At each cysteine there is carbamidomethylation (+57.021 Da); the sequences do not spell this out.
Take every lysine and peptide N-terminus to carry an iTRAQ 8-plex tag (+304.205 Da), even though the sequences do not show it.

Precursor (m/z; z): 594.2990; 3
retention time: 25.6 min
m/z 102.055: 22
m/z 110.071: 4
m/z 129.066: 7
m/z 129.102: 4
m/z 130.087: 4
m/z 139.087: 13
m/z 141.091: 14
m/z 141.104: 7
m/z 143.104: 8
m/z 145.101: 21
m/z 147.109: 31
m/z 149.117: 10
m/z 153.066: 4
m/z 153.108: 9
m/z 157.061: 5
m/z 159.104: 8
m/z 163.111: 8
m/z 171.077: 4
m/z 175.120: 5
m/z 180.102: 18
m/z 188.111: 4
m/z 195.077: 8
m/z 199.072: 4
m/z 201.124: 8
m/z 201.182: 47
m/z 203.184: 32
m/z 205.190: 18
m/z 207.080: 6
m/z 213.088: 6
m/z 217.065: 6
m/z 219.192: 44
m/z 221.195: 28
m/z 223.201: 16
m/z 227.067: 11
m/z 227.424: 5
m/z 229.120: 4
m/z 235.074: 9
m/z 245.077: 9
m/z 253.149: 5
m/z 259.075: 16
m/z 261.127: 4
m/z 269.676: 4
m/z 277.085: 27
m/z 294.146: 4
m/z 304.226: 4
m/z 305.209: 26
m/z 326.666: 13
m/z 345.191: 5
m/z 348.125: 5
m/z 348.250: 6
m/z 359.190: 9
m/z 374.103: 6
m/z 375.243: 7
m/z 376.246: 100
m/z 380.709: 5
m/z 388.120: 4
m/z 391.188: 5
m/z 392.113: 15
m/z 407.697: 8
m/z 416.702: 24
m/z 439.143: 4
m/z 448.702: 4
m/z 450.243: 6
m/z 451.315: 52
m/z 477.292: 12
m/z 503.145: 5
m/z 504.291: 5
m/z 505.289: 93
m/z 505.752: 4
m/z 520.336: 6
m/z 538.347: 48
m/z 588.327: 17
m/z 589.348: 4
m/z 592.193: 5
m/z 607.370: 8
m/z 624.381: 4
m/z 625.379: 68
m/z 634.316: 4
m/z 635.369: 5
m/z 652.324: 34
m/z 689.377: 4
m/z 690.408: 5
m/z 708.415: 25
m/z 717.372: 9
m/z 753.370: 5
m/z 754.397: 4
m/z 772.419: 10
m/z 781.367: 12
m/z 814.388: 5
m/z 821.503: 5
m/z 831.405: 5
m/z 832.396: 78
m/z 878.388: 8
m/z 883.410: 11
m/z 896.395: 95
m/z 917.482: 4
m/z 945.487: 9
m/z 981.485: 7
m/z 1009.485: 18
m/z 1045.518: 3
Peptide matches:
  AEM[Oxidation]EDLM[Oxidation]SSK (99%)
Molecular formula: C59[13C]14H125N17[15N]2O27S2
Calculated monoisotopic mass: 1779.8844 Da
Measured neutral mass: 1779.875 Da
Order not fixed by the main ion series: none
Ion assignments: 451.315 y(1) +K; 538.347 y(2) +S; 269.676 y(2)^2; 625.379 y(3) +S; 772.419 y(4) +M[Oxidation]; 376.246 b(1) +A; 505.289 b(2) +E; 652.324 b(3) +M[Oxidation]; 781.367 b(4) +E; 896.395 b(5) +D; 1009.485 b(6) +L; 520.336 y(2)-H2O; 607.370 y(3)-H2O; 708.415 y(4)-CH4SO; 754.397 y(4)-H2O; 821.503 y(5)-CH4SO; 588.327 b(3)-CH4SO; 634.316 b(3)-H2O; 717.372 b(4)-CH4SO; 832.396 b(5)-CH4SO; 878.388 b(5)-H2O; 348.250 a(1); 477.292 a(2); 753.370 a(4); 981.485 a(6); 102.055 Imm-E; 305.209 cleaved tag

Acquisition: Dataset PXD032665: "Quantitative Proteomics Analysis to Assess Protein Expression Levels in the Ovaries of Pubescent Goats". The sample originates from Capra hircus. Recorded for this sample: strain: Anhui white goat; material: ovary; itraq mix: prepubertal and pubertal ovaries. Protease used: trypsin. Instrument of acquisition: Q Exactive HF.